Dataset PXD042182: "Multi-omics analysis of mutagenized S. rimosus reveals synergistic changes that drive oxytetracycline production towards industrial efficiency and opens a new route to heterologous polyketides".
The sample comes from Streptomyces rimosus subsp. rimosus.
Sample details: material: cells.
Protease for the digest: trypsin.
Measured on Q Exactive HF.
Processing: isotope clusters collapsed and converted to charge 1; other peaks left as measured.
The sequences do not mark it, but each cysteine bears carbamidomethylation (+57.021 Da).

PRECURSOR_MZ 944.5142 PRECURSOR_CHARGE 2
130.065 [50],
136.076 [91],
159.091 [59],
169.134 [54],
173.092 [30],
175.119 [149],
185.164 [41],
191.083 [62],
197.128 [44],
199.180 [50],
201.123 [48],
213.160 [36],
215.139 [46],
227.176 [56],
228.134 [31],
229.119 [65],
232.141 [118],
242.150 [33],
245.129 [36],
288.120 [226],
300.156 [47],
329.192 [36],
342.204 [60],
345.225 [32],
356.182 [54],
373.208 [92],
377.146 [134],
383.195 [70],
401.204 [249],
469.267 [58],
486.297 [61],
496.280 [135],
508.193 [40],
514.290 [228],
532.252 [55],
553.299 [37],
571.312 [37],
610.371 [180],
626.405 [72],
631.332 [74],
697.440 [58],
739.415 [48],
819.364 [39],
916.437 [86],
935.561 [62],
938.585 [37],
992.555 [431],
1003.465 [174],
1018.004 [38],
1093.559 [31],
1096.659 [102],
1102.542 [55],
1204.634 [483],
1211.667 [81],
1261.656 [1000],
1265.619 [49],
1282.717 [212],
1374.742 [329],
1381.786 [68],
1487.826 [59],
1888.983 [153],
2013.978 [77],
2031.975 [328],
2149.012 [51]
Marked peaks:
- y1 +R, 175.12
- y3 +GP, 329.19
- y6 +PLA, 610.37
- y7 +E, 739.42
- y10 +GPV, 992.56
- y12 +PD, 1204.63
- y13 +G, 1261.66
- y13^2+, 631.33
- y14 +I, 1374.74
- y15 +L, 1487.83
- b2 +TA, 173.09
- b3 +D, 288.12
- b4 +L, 401.20
- b5 +L, 514.29
- b4-H2O, 383.20
- b5-H2O, 496.28
- a4, 373.21
- a5, 486.30
- int(PV-CO), 169.13
- int(PV), 197.13
- int(LL-CO), 199.18
- int(DL-CO), 201.12
- int(LL), 227.18
- int(DL), 229.12
- int(LAG), 242.15
- int(ADL), 300.16
- int(DLL), 342.20
Best hit: TADLLIGPDGPVEPLAGPR
Reliability: 0.99
Calculated monoisotopic mass: 1887.0102 Da; Mass error: +1.9 ppm; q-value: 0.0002; Observed mass: 1887.014 Da